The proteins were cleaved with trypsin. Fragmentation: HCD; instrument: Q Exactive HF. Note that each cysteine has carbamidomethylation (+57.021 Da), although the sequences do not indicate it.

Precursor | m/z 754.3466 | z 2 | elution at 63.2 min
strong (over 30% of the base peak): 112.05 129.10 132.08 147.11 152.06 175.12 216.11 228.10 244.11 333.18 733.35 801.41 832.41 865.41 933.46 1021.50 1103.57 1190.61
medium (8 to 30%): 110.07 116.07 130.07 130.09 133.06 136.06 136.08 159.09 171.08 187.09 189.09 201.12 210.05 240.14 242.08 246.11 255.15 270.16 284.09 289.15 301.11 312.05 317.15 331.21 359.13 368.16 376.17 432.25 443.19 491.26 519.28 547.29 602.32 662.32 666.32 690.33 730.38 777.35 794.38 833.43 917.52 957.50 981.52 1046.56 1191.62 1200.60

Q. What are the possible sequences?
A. GWDQGVAQM[+15.9949]SVGEK
Estimated probability: 99%
Also possible: none found

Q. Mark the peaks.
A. 147.11 y1, 333.18 y3, 432.25 y4, 519.28 y5, 666.32 y6, 794.38 y7, 865.41 y8, 1021.50 y10, 244.11 b2, 359.13 b3, 129.10 y1-H2O, 130.09 y1-NH3, 602.32 y6-CH4SO, 777.35 y7-NH3, 801.41 y8-CH4SO, 957.50 y10-CH4SO, 216.11 a2, 301.11 internal DQG, 159.09 immonium W